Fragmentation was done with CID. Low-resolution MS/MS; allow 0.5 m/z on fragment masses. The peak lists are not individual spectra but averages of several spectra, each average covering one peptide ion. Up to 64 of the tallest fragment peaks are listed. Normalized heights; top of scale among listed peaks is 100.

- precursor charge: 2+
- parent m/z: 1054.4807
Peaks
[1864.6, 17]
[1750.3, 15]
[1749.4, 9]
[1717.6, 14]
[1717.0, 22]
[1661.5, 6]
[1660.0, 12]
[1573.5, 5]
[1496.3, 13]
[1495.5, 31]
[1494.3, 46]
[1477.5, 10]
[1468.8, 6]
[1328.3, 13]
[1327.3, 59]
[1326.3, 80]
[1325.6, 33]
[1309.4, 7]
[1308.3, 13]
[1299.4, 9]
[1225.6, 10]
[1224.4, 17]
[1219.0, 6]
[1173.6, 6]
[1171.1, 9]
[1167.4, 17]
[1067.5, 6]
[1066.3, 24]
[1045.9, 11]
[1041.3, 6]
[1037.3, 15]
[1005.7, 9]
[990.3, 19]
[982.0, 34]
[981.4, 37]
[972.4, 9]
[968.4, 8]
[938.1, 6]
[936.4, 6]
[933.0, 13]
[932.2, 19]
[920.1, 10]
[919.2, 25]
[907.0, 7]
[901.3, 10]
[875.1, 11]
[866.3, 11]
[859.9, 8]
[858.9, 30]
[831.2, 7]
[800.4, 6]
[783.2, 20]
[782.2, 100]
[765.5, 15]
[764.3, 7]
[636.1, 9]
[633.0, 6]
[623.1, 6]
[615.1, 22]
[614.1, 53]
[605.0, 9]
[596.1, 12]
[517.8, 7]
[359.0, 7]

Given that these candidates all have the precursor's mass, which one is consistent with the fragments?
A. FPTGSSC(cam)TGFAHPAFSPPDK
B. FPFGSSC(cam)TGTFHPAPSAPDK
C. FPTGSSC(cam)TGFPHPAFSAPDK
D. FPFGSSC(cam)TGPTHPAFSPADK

The answer is B. Matched fragment ions of the b and y series: 9 for A, 18 for B, 7 for C and 10 for D.

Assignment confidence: confident, 99%
Ion assignments:
mz,ion
359.0,y3
614.1,y6
782.2,y8
919.2,y9
1066.3,y10
1167.4,y11
1224.4,y12
1325.6,y13
858.9,y17 2+
932.2,y18 2+
623.1,b6
1326.3,b12
1494.3,b14
1749.4,b17
596.1,y6-H2O
764.3,y8-H2O
901.3,y9-H2O
605.0,b6-H2O
866.3,b8-H2O
1573.5,b15-H2O
1661.5,b16-NH3
981.4,b19 2+ or y19 2+
1308.3,b12-H2O or y13-NH3
615.1,y6 isotope
920.1,y9 isotope
1067.5,y10 isotope
1225.6,y12 isotope
1327.3,b12 isotope
1495.5,b14 isotope